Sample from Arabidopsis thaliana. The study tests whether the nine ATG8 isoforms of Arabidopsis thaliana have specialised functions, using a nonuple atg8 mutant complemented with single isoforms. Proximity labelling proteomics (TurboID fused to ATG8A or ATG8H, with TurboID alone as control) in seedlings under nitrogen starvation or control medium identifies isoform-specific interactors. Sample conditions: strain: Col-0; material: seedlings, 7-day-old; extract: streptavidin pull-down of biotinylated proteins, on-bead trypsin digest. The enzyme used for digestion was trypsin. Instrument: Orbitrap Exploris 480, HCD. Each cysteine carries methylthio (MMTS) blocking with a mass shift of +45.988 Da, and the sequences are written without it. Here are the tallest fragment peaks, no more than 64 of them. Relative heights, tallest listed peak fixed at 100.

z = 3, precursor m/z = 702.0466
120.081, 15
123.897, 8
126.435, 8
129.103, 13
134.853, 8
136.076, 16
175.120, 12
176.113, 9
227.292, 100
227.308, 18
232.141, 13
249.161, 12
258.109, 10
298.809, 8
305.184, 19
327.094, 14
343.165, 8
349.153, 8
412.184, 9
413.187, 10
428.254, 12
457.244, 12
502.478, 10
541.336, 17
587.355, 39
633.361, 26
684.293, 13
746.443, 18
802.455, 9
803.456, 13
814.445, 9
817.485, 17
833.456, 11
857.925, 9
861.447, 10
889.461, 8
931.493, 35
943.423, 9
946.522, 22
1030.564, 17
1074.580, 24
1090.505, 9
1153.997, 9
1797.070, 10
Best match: KAEVLFNEVQEALSQISAK (confidence 0.99)
Mods: none | Theoretical neutral mass: 2103.1212 Da | Intensity explained: 38% | Backbone bonds with an ion: 10 of 18 | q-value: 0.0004 | Observed mass: 2103.118 Da | Order not fixed by the main ion series: K1-V4, F6-N7, S14-I16, S17-K19
Peak assignments: 931.493: b(8), 633.361: y(6), 1074.580: y(10), 946.522: y(9), 305.184: y(3), 746.443: y(7), 817.485: y(8), 541.336: b(5), 1030.564: b(9), 120.081: imm. F, 129.103: y(1)-18, 428.254: b(4), 457.244: b(8)-18^2, 802.455: b(7), 343.165: int(NEV)